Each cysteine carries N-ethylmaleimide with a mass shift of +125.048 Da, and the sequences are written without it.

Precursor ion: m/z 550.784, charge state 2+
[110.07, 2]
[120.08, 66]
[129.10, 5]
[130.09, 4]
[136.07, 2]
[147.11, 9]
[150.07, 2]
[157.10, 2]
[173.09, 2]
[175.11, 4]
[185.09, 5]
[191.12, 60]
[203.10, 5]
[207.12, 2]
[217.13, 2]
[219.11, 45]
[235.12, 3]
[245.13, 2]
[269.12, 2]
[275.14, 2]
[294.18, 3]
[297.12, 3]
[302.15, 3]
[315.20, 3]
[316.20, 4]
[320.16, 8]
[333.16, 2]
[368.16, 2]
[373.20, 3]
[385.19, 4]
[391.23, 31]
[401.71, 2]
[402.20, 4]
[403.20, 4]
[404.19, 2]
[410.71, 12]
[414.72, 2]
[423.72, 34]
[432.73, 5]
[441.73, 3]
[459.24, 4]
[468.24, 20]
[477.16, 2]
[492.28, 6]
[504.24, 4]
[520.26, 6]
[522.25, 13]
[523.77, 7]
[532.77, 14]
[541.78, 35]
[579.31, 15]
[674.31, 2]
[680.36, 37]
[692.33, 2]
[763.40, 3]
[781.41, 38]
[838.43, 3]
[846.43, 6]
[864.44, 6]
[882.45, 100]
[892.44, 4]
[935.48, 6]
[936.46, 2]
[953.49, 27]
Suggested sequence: FATTTSTPFK, almost certain
Mods: none; Elemental formula: C51H77N11O16; Calculated mass: 1099.5550 Da; Explained intensity: 78%; Bond coverage: 9 of 9; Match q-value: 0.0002; Neutral mass: 1099.553 Da; Termini: one end was not made by the enzyme
Peaks accounted for:
- 120.08: imm(F)
- 129.10: y1-H2O
- 130.09: y1-NH3
- 147.11: y1
- 173.09: int AT
- 175.11: int TT-CO
- 185.09: int TT-H2O
- 191.12: a2
- 203.10: int TT
- 217.13: int PF-CO
- 219.11: b2
- 245.13: int PF
- 294.18: y2
- 302.15: b3-H2O
- 320.16: b3
- 391.23: y3
- 403.20: b4-H2O
- 432.73: y8-H2O^2
- 441.73: y8^2
- 468.24: y9-H2O^2
- 492.28: y4
- 504.24: b5-H2O
- 541.78: precursor-H2O^2
- 579.31: y5
- 680.36: y6
- 692.33: b7-H2O
- 763.40: y7-H2O
- 781.41: y7
- 864.44: y8-H2O
- 882.45: y8
- 935.48: y9-H2O
- 953.49: y9

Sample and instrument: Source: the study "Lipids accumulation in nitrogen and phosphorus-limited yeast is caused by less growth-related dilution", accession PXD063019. Organisms in this study: Yarrowia lipolytica and Rhodotorula toruloides. Sample details: strain: IFO0880; material: cells; method: label-free data-dependent acquisition, Orbitrap Fusion Lumos. Proteins were cut into peptides with trypsin. The spectra were recorded with HCD fragmentation.